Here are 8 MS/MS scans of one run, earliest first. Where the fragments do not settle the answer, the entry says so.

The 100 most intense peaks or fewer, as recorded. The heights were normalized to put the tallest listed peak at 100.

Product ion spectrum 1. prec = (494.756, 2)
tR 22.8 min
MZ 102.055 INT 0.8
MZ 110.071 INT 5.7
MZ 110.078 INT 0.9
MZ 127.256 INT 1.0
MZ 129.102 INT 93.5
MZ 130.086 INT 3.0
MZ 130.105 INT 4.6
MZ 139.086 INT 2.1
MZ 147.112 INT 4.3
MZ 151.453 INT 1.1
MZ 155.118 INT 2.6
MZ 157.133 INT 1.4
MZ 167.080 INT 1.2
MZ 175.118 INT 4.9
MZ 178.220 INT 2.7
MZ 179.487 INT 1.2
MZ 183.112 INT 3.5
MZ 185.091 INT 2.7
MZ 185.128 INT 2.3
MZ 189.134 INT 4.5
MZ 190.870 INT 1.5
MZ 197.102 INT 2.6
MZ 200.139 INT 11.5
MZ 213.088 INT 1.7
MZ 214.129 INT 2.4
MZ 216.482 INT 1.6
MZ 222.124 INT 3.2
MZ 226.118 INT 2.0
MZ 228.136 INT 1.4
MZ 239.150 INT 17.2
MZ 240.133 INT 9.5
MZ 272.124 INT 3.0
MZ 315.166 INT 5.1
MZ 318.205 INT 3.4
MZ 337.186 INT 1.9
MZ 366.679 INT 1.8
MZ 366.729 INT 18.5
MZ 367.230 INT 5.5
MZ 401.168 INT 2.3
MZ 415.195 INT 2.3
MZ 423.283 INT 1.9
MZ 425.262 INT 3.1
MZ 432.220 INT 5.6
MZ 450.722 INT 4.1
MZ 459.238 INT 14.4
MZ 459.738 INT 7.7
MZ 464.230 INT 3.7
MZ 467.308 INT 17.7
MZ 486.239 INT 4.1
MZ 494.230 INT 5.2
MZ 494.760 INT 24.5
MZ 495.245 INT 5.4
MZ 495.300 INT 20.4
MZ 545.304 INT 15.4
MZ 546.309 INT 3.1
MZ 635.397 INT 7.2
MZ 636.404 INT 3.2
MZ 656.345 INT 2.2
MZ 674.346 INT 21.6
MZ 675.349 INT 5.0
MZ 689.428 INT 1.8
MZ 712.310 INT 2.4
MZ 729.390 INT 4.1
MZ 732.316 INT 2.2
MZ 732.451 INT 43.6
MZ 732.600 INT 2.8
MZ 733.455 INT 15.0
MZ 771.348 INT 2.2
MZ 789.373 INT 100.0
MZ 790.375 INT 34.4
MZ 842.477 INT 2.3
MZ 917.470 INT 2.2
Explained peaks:
175.118: y1
432.220: y3
545.304: y4
674.346: y5
789.373: y6
917.470: y7
459.238: y7++
200.139: b2
315.166: b3
415.195: y3-NH3
450.722: y7-NH3++
183.112: b2-NH3
486.239: precursor-NH3++
494.760: precursor++
228.136: internal LN
102.055: Imm-E
459.738: y7++ M+1
546.309: y4 M+1
675.349: y5 M+1
790.375: y6 M+1
Putative peptide: AKDELNE[Methyl]R 65% / AKDELNER[Methyl] 20%
Source protein: Retinaldehyde-binding protein 1 (RLBP1, P12271); Observed mass: 987.497 Da

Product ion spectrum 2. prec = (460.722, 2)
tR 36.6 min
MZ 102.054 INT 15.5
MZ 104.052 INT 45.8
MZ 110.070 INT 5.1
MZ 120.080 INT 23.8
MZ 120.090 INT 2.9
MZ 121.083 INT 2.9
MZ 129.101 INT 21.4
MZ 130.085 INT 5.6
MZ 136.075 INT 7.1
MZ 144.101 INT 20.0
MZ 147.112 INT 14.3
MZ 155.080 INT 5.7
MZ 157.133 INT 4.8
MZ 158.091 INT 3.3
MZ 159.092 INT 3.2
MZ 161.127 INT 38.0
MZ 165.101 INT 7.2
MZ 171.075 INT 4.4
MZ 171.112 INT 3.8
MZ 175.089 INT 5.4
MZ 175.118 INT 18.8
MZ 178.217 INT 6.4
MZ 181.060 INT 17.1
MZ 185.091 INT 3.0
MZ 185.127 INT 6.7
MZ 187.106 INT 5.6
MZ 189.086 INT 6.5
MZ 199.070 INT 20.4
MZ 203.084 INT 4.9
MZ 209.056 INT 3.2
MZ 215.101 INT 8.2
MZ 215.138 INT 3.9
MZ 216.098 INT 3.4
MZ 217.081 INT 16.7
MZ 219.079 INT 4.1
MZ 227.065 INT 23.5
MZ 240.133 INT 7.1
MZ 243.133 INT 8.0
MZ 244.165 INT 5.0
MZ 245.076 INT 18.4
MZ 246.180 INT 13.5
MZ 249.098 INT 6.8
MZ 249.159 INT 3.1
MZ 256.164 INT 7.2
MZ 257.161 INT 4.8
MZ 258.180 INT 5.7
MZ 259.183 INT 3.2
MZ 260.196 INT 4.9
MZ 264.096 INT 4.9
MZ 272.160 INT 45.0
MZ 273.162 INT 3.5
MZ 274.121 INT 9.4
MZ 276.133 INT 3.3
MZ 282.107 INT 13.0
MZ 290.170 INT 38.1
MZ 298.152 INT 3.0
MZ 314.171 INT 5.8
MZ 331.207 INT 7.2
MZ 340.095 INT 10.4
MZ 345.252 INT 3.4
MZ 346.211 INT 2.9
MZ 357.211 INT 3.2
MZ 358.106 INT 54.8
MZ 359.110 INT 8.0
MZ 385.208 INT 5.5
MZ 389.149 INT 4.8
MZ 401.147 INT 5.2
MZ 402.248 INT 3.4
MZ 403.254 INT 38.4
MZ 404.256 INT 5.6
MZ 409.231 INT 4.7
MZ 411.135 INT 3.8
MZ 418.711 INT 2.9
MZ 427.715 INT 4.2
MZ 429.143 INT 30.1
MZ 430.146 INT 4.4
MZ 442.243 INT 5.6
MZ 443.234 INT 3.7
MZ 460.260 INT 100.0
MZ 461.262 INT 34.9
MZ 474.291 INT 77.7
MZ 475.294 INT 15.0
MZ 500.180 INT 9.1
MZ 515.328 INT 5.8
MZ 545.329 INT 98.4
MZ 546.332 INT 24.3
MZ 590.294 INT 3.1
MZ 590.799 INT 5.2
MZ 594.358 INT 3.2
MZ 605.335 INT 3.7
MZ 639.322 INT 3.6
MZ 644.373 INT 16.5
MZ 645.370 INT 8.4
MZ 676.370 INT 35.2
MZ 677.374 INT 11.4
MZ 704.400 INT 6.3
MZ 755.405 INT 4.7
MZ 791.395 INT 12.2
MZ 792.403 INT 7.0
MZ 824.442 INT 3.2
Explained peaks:
147.112: y1
290.170: y2
403.254: y3
474.291: y4
545.329: y5
676.370: y6
791.395: y7
245.076: b2
129.101: y1-H2O
130.085: y1-NH3
272.160: y2-H2O
227.065: b2-H2O
358.106: b3-H2O
429.143: b4-H2O
500.180: b5-H2O
102.054: a1
217.081: a2
157.133: internal AL-CO
175.089: internal MA-CO
185.127: internal AL
203.084: internal MA
256.164: internal AAL
274.121: internal MAA
389.149: internal DMAA
104.052: Imm-M
273.162: y2-H2O M+1
359.110: b3-H2O M+1
404.256: y3 M+1
430.146: b4-H2O M+1
475.294: y4 M+1
546.332: y5 M+1
677.374: y6 M+1
792.403: y7 M+1
Putative peptide: EDMAALE[Methyl]K 90%
Matched intensity: 55%; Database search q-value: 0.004; Observed mass: 919.429 Da

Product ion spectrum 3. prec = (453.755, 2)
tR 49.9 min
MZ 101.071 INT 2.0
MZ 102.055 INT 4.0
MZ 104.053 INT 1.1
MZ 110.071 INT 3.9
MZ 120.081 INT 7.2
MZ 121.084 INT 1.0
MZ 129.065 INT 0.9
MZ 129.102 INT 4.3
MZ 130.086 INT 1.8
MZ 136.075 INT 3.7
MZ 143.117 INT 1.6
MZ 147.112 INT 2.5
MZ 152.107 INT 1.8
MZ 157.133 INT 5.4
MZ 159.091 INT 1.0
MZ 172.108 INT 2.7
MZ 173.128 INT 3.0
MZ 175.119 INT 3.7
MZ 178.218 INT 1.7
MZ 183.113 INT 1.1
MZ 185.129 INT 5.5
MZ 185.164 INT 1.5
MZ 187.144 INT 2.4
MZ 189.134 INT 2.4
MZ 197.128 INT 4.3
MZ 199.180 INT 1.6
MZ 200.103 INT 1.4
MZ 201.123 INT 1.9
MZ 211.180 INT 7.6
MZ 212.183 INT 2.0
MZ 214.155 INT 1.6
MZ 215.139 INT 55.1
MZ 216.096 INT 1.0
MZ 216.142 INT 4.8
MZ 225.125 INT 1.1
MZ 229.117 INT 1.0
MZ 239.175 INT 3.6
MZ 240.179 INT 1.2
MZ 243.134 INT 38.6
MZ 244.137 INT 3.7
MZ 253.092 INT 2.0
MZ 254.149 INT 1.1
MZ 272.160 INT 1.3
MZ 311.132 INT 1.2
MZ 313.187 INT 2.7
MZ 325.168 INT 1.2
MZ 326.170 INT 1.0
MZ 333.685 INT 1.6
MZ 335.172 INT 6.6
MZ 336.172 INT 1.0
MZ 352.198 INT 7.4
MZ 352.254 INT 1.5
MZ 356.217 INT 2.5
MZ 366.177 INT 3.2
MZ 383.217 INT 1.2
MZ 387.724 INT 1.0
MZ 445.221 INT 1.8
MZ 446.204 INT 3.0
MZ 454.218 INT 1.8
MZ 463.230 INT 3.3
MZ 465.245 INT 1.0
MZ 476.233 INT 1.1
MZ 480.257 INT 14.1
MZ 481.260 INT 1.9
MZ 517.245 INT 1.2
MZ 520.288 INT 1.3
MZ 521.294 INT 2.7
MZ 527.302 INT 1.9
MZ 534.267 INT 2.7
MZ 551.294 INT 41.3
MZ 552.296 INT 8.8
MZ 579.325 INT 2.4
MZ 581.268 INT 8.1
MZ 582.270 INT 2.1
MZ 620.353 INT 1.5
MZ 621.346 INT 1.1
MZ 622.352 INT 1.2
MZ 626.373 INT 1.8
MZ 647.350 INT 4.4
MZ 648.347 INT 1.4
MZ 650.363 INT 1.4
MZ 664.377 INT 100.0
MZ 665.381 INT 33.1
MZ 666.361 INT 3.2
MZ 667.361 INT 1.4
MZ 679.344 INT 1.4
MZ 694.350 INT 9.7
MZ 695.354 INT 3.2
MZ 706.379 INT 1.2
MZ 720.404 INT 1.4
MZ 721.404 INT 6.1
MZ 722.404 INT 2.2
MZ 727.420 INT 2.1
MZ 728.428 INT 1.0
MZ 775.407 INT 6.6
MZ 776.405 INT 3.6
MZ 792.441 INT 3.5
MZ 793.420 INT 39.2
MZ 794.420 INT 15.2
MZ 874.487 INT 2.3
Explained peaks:
189.134: y1
352.198: y2
480.257: y3
551.294: y4
664.377: y5
793.420: y6
243.134: b2
356.217: b3
172.108: y1-NH3
335.172: y2-NH3
463.230: y3-NH3
534.267: y4-NH3
647.350: y5-NH3
775.407: y6-H2O
225.125: b2-H2O
215.139: a2
157.133: internal LA-CO
185.129: internal LA
200.103: internal AQ
313.187: internal LAQ
101.071: Imm-Q
102.055: Imm-E
136.075: Imm-Y
216.142: a2 M+1
244.137: b2 M+1
336.172: y2-NH3 M+1
481.260: y3 M+1
552.296: y4 M+1
648.347: y5-NH3 M+1
665.381: y5 M+1
776.405: y6-H2O M+1
794.420: y6 M+1
Putative peptide: LELAQYR[Methyl] 90%
Matched intensity: 73%; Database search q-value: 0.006; Source protein: ATP synthase F(1) complex subunit alpha, mitochondrial (ATP5F1A, P25705); Observed mass: 905.495 Da

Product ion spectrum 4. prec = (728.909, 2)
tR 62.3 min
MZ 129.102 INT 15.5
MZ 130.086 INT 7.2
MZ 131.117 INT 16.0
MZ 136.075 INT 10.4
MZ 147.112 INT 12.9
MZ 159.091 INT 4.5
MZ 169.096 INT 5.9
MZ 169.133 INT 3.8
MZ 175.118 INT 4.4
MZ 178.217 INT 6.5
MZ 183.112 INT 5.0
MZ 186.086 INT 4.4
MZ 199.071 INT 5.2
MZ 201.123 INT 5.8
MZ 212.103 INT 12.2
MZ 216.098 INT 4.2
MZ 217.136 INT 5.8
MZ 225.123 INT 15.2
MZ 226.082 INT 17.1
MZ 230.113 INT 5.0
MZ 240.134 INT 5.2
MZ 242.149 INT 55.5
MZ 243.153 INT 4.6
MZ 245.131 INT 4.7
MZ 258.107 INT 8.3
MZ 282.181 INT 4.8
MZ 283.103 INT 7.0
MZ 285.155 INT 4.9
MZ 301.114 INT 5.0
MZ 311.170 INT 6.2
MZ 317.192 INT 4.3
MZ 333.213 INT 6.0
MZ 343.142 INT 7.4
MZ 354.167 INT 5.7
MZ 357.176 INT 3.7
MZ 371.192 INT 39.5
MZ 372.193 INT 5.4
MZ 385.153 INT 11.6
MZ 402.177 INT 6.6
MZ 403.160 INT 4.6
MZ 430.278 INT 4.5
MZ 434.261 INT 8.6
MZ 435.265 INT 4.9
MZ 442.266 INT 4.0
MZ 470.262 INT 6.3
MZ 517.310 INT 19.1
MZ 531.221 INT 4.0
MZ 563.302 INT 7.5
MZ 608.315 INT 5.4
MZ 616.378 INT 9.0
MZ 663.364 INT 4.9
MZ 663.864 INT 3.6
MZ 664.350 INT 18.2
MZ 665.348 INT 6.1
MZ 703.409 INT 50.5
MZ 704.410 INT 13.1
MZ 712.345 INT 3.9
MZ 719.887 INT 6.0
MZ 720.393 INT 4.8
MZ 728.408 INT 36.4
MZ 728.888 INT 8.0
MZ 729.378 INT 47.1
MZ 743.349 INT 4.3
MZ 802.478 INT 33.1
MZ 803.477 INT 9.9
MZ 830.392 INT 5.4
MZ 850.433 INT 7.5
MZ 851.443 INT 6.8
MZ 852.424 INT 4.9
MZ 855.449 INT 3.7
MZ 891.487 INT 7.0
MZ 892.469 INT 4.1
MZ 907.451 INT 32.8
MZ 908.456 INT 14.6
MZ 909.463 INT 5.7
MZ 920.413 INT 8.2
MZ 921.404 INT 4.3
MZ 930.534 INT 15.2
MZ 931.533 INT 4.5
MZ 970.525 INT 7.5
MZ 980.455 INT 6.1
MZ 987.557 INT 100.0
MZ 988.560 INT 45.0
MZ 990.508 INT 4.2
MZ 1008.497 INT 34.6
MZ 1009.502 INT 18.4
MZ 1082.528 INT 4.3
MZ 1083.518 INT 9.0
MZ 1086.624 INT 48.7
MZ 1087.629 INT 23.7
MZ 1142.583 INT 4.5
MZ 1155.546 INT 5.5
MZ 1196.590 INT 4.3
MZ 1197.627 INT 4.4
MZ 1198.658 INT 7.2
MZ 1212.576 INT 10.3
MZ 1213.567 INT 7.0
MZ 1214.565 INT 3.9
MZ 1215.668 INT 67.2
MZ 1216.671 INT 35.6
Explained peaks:
317.192: y2
430.278: y3
517.310: y4
616.378: y5
703.409: y6
802.478: y7
930.534: y8
987.557: y9
1086.624: y10
1215.668: y11
242.149: b2
371.192: b3
470.262: b4
970.525: y9-NH3
663.364: y12-H2O++
225.123: b2-NH3
354.167: b3-NH3
442.266: a4
183.112: internal SL-H2O
186.086: internal GQ
201.123: internal SL
230.113: internal QE-CO
258.107: internal QE
285.155: internal VGQ
357.176: internal QEV
243.153: b2 M+1
372.193: b3 M+1
663.864: y12-H2O++ M+1
704.410: y6 M+1
803.477: y7 M+1
931.533: y8 M+1
988.560: y9 M+1
1087.629: y10 M+1
1216.671: y11 M+1
Putative peptide: LQEVGQVSVSLQR[Methyl] 85%
Matched intensity: 53%; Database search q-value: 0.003; Source protein: Integrin alpha-V (ITGAV, P06756); Observed mass: 1455.803 Da

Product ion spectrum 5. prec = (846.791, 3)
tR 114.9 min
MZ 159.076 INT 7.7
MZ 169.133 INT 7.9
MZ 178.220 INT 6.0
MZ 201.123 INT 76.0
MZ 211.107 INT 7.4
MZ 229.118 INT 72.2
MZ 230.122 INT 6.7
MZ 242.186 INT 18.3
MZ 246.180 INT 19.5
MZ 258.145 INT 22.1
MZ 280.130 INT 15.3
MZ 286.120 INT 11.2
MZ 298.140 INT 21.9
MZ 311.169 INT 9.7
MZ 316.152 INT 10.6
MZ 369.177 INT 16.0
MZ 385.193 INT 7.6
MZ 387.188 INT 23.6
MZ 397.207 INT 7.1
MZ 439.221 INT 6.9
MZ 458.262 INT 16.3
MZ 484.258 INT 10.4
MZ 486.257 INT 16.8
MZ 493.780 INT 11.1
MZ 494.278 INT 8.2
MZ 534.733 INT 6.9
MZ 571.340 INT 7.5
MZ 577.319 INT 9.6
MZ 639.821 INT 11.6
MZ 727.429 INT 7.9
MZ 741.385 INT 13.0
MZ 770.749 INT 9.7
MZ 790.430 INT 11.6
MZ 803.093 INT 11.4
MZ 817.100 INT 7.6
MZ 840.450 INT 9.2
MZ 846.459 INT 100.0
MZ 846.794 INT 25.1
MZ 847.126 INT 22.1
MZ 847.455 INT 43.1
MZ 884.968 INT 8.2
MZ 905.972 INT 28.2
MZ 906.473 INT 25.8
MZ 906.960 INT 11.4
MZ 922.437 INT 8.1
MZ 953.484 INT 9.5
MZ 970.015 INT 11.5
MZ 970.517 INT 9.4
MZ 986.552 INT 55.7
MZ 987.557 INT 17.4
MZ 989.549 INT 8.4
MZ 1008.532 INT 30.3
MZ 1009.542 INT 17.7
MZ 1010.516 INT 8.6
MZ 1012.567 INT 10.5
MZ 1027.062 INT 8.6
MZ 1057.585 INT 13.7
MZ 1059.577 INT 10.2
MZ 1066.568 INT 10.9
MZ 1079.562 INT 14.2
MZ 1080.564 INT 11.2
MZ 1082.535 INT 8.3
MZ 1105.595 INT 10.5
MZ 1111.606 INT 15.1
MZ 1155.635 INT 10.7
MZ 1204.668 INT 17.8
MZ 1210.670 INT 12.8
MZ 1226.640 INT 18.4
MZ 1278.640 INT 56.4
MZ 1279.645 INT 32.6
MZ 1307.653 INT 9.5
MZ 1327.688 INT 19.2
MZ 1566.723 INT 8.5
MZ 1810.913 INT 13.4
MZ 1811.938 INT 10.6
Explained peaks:
1111.606: y10
840.450: y15++
316.152: b3
486.257: b9++
989.549: b18++
298.140: b3-H2O
397.207: b4-H2O
385.193: b7-H2O++
846.459: precursor+++
846.794: precursor+++ M+1
847.126: precursor+++ M+2
847.455: precursor+++ M+3
Putative peptide: VSEVESRAIRADLTHLLSPQMGK isolated at M+1 45%
Observed mass: 2537.351 Da (M+1 peak)

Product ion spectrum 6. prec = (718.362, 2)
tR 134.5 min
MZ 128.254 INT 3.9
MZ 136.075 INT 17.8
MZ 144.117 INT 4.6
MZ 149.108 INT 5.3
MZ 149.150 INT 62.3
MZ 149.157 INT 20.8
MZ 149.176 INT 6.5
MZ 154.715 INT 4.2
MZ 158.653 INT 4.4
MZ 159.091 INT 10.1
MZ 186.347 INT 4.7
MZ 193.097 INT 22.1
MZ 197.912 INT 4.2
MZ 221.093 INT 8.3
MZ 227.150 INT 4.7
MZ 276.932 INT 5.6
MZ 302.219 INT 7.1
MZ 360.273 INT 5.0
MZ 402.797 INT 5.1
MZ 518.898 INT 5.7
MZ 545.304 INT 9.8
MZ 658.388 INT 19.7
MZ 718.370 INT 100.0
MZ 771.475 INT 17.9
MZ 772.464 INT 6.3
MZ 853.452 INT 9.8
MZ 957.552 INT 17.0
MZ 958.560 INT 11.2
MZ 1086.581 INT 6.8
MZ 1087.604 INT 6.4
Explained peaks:
302.219: y2
545.304: y4
658.388: y5
771.475: y6
957.552: y7
221.093: b2
193.097: a2
718.370: precursor++
136.075: Imm-Y
159.091: Imm-W
958.560: y7 M+1
Putative peptide: GYEEWLLNEIR[Methyl] 70% / GYEEWLLNE[Methyl]IR 15%
Observed mass: 1434.709 Da

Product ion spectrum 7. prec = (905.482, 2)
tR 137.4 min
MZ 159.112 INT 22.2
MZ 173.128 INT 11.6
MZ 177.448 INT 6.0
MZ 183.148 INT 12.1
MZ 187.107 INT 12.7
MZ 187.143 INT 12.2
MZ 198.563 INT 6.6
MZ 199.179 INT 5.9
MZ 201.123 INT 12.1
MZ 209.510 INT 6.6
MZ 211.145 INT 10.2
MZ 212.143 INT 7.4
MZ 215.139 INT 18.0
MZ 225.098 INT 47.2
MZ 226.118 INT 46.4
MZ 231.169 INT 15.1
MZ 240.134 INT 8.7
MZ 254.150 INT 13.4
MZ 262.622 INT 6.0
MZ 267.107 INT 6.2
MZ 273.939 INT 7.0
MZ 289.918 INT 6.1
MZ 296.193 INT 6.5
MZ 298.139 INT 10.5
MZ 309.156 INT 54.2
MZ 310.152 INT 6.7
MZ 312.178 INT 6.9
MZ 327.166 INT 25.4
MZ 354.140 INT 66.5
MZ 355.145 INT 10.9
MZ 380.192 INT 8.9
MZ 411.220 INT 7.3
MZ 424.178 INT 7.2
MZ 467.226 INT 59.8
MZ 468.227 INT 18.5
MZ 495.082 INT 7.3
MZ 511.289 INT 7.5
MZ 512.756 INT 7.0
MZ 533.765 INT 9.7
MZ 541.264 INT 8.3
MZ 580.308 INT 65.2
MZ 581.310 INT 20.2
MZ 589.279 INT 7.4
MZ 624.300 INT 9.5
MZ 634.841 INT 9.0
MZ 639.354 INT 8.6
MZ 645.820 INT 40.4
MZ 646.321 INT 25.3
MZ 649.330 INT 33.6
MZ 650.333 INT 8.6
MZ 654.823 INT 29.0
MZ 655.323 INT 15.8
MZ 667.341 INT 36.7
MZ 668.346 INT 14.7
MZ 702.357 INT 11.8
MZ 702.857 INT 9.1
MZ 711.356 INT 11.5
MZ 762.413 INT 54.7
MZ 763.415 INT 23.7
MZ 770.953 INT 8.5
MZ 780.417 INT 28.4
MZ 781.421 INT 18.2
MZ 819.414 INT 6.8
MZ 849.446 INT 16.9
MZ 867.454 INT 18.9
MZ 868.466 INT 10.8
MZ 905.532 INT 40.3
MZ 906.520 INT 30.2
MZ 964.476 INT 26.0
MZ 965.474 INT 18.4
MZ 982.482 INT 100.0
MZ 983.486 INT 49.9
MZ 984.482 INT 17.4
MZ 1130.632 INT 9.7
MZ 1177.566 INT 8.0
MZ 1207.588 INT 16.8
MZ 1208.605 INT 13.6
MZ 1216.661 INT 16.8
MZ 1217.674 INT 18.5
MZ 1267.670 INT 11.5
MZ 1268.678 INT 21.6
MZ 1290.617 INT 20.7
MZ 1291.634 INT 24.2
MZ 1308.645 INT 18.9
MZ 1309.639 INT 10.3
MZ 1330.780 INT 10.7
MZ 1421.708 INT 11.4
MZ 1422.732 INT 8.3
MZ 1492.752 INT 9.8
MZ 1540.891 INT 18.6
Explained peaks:
231.169: y2
225.098: b2
354.140: b3
467.226: b4
580.308: b5
667.341: b6
780.417: b7
867.454: b8
982.482: b9
1207.588: b11
1308.645: b12
654.823: b12++
1421.708: b13
711.356: b13++
1492.752: b14
649.330: b6-H2O
762.413: b7-H2O
849.446: b8-H2O
964.476: b9-H2O
1290.617: b12-H2O
1291.634: b12-NH3
645.820: b12-H2O++
702.357: b13-H2O++
159.112: internal SV-CO
173.128: internal LS-CO
187.107: internal SV
187.143: internal TL-CO
201.123: internal LS
215.139: internal TL
226.118: internal PQ
267.107: internal HE
309.156: internal PQT-H2O
327.166: internal PQT
380.192: internal HEI
511.289: internal PQTLA
355.145: b3 M+1
468.227: b4 M+1
581.310: b5 M+1
646.321: b12-H2O++ M+1
650.333: b6-H2O M+1
655.323: b12++ M+1
668.346: b6 M+1
702.857: b13-H2O++ M+1
763.415: b7-H2O M+1
781.421: b7 M+1
965.474: b9-H2O M+1
983.486: b9 M+1
984.482: b9 M+2
1309.639: b12 M+1
Putative peptide: SHEILSISDPQTLASVL 99%
Matched intensity: 74%; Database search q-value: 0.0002; Source protein: Retinol-binding protein 3 (RBP3, P10745); Observed mass: 1808.949 Da; Peptide ends: one end was not made by the enzyme

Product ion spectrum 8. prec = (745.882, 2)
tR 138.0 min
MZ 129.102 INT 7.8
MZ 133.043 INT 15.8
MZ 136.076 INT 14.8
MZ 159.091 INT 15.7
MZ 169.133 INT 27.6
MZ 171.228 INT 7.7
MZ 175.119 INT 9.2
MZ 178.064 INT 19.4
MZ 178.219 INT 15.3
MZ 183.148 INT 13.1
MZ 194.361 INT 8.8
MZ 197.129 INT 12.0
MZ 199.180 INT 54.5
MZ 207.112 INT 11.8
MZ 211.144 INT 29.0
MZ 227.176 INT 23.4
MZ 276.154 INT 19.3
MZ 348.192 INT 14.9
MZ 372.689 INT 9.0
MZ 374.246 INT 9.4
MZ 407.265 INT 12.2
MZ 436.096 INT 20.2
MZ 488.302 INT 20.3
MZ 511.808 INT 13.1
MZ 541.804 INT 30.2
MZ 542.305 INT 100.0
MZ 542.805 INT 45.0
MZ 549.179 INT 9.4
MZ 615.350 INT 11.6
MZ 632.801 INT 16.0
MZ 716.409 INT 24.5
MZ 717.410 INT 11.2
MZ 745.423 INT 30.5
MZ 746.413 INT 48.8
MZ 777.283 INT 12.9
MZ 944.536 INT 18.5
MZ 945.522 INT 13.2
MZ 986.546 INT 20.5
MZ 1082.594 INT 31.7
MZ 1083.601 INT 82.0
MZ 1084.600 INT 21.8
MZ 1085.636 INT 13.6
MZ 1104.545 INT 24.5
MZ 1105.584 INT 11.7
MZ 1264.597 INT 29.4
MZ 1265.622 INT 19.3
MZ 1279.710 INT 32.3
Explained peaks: no ion series assigned
Putative peptide: none found
Observed mass: 1489.749 Da

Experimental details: In terms of species, the sample is from Homo sapiens. Experimental condition: material: retinal pigment epithelium, organelle-enriched fraction; clinical group: early AMD (Minnesota Grading System stage 2). Proteolytic enzyme: trypsin. Instrument for these spectra: Orbitrap Fusion Lumos.